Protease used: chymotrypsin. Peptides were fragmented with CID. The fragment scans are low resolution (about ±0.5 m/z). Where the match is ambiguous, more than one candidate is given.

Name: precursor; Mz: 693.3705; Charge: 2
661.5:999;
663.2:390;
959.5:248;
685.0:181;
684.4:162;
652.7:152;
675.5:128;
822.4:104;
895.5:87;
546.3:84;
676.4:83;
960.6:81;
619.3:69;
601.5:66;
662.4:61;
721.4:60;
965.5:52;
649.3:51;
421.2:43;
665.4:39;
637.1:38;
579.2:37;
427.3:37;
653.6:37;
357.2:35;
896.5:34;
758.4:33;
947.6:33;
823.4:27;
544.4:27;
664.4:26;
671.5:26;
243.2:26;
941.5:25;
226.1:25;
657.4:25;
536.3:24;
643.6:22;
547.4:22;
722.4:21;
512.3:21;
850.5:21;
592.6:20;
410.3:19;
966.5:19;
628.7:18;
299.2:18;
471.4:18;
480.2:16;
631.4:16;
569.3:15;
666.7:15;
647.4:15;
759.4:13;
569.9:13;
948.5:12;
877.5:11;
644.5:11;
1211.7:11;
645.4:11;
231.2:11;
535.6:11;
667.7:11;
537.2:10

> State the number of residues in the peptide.
Length: 12 residues.

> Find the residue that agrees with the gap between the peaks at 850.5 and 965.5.
The separation is 115.0, consistent with aspartate (D) at residue mass 115.0.

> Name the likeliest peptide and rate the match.
IANKHTGKDM[Oxidation]VR, 99%

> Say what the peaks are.
y3 421.2
y4 536.3
y5 664.4
y6 721.4
y7 822.4
y8 959.5
y9(2+) 544.4
y10(2+) 601.5
y11(2+) 637.1
b4 427.3
b6 665.4
b7 722.4
b8 850.5
b9 965.5
y8-18 941.5
b4-17 410.3
b5-18 546.3
b9-18 947.6
p-18(2+) 684.4
y4 M+1 537.2
y7 M+1 823.4
y8 M+1 960.6
b9 M+1 966.5

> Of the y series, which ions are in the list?
y3, y4, y5, y6, y7, y8, y9, y10 and y11.

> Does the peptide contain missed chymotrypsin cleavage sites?
Missed sites: 0.